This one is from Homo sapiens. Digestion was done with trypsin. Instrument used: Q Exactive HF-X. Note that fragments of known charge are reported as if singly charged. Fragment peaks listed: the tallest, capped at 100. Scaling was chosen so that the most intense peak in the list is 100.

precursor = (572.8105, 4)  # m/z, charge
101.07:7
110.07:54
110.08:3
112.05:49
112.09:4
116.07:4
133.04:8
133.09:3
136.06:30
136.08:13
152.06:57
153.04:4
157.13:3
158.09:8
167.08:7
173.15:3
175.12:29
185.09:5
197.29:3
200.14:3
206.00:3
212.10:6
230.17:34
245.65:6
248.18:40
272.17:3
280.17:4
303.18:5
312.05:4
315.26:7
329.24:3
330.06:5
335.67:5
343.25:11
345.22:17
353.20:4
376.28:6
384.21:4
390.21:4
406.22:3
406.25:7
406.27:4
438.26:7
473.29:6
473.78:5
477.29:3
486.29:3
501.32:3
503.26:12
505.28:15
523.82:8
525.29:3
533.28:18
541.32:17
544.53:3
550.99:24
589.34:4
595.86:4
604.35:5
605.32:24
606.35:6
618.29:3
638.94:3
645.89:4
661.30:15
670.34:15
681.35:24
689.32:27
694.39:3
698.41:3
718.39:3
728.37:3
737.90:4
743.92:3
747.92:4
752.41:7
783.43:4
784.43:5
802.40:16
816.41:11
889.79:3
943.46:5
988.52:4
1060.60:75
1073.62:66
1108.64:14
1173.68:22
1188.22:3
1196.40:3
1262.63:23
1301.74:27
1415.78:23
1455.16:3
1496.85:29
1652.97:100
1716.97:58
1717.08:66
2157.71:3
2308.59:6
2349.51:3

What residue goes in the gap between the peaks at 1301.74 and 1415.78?
Between the peaks lies a gap of 114.04, matching asparagine (N), for which the residue mass is 114.04.

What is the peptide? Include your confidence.
[+229.1629]-K[+229.1629]QC[+57.0215]ANLQNAIADAEQR, almost certain, 99%

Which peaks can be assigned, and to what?
101.07: imm Q
112.09: imm R-NH3
133.04: imm C(cam)
158.09: y1-NH3
175.12: y1
230.17: whole tag
303.18: y2
438.26: b3++
473.78: b4++
503.26: y4
618.29: y5
689.32: y6
743.92: b9++
802.40: y7
1060.60: b5
1173.68: b6
1301.74: b7
1415.78: b8

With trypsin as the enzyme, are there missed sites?
The sequence shows 1: after K1.

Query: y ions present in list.
y1, y2, y4, y5, y6 and y7.